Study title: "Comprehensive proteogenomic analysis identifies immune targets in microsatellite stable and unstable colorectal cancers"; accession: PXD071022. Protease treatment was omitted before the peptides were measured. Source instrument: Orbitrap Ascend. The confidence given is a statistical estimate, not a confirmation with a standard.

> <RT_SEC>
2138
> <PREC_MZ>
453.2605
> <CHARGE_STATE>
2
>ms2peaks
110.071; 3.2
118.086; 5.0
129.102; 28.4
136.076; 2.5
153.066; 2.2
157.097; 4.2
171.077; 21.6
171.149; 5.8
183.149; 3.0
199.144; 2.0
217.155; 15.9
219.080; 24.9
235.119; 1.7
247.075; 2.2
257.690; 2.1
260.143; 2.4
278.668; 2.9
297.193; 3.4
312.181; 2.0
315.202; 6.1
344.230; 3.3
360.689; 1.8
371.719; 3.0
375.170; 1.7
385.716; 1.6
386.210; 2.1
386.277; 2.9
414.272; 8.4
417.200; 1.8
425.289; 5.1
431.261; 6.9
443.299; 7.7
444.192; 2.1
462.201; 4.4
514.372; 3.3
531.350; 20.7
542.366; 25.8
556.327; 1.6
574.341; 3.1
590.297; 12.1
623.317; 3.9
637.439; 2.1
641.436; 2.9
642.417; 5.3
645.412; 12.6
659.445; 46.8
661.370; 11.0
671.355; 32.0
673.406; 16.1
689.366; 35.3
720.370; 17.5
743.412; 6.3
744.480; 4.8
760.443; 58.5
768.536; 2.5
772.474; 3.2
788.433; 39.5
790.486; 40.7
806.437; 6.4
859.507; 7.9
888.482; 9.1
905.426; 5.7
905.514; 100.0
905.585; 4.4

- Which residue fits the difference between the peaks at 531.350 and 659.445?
  The two peaks differ by 128.095; this matches lysine (K), residue mass 128.095.

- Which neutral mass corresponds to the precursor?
  From (m/z − 1.00728) × 2 we get 904.506 Da.

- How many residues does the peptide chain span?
  8 residues.

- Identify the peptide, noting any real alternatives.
  1. DMKSKVVV (confidence 99%)

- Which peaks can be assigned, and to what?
  118.09: y1; 199.14: y2-H2O; 217.16: y2; 219.08: a2; 247.08: b2; 260.14: int(MK); 297.19: int(SKV-H2O); 315.20: int(SKV); 344.23: int(KSK); 375.17: b3; 385.72: b7-H2O^2+; 386.21: b7-NH3^2+; 414.27: int(SKVV); 443.30: int(KSKV); 444.19: b4-H2O; 462.20: b4; 531.35: y5; 590.30: b5; 641.44: y6-H2O; 642.42: y6-NH3; 659.45: y6; 661.37: a6; 671.36: b6-H2O; 689.37: b6; 760.44: a7; 772.47: y7-H2O; 788.43: b7; 790.49: y7; 905.51: p

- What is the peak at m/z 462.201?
  For m/z 462.201, the assignment is b4: the first 4 residues (DMKS), charge 1+.

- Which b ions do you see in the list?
  b2, b3, b4, b5, b6 and b7.

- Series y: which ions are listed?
  y1, y2, y5, y6 and y7.

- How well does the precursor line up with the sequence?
  Computed m/z 453.2599, giving +1.4 ppm error.